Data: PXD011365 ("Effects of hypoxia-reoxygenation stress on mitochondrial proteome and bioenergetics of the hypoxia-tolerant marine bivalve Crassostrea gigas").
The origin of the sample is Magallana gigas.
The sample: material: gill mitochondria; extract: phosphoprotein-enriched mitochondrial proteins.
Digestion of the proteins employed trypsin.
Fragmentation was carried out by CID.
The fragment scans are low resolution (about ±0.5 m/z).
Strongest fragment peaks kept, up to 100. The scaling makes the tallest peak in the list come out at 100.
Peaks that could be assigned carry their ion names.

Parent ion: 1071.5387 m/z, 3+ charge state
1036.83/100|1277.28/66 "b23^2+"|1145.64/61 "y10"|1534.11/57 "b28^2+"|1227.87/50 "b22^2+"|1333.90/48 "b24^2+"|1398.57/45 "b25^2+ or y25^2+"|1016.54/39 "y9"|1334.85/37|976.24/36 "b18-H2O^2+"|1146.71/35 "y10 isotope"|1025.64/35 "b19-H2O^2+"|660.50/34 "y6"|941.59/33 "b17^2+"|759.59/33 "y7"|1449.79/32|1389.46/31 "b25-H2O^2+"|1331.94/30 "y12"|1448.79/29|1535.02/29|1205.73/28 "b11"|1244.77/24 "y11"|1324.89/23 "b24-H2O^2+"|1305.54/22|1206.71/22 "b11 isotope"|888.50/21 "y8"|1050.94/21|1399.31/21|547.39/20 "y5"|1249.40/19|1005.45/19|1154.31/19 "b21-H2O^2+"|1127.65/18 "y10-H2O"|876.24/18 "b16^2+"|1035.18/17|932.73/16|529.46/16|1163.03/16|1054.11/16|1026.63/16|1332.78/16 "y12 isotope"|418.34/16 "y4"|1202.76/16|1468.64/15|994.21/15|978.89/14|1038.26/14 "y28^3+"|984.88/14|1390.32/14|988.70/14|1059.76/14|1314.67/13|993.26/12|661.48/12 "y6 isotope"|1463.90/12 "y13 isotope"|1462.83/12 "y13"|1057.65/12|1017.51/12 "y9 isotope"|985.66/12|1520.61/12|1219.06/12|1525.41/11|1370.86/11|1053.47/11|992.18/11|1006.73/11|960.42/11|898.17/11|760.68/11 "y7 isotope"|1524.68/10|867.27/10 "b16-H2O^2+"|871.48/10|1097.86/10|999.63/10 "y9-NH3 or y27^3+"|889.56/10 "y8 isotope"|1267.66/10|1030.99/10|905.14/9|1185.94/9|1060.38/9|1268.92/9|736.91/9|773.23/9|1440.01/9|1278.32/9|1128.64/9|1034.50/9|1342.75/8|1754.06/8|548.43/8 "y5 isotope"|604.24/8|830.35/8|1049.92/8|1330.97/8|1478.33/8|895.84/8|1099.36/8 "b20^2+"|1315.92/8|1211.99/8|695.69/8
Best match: TDTVLPIH[+57.0215]AEAPAFTEMSVEQEVLETGIK (60%) / TD[+57.0215]TVLPIHAEAPAFTEMSVEQEVLETGIK (5%)
The site of the modification is ambiguous.
Neutral mass: 3211.594 Da